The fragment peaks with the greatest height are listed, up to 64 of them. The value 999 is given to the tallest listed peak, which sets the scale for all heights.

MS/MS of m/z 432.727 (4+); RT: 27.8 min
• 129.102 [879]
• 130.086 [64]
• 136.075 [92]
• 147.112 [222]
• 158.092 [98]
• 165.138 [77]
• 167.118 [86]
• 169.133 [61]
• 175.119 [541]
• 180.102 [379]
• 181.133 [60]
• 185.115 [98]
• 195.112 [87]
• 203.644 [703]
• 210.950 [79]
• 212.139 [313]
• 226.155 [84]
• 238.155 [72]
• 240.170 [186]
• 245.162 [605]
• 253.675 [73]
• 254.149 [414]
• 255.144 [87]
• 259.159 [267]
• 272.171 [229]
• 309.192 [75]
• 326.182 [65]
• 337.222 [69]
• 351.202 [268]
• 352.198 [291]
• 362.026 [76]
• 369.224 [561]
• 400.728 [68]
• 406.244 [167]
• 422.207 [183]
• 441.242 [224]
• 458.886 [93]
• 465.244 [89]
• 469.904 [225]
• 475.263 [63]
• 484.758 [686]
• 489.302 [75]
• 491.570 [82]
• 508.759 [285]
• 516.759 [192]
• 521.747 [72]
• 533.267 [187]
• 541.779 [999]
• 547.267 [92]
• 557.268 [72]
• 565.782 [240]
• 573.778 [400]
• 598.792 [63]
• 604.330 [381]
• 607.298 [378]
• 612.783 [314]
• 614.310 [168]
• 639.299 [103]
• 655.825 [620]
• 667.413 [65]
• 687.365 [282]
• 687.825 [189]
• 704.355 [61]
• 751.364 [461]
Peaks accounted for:
m/z 129.102: b2++
m/z 158.092: y1-NH3
m/z 175.119: y1
m/z 185.115: y3++
m/z 226.155: b4++
m/z 240.170: b2-NH3
m/z 255.144: y2-NH3
m/z 272.171: y2
m/z 337.222: b3-NH3
m/z 352.198: y3-NH3
m/z 369.224: y3
m/z 458.886: y12+++
m/z 465.244: y8++
m/z 508.759: y9++
m/z 557.268: y10-NH3++
m/z 565.782: y10++
m/z 607.298: y11-CH4SO++
m/z 614.310: y6
m/z 639.299: y11++
m/z 655.825: y12-CH4SO++
m/z 687.825: y12++
Sequence: KKPPM[Oxidation]NSMR[Dimethyl]GGMPPR - 65%; or KKPPMNSM[Oxidation]R[Dimethyl]GGMPPR - 25%; or other - 10%
Organism: Mus musculus

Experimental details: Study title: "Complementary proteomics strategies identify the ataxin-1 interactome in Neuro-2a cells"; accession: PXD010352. The origin of the sample is Mus musculus. Sample details: strain: Neuro-2a; material: cell lysate pulldown; genotype: GFP-ataxin-1[85Q] expression; treatment: arsenite; dose: 300 uM; time: 1 h arsenite after 24 h transfection; extract: GFP-trap pulldown. Protease: trypsin. Data acquired on Q Exactive.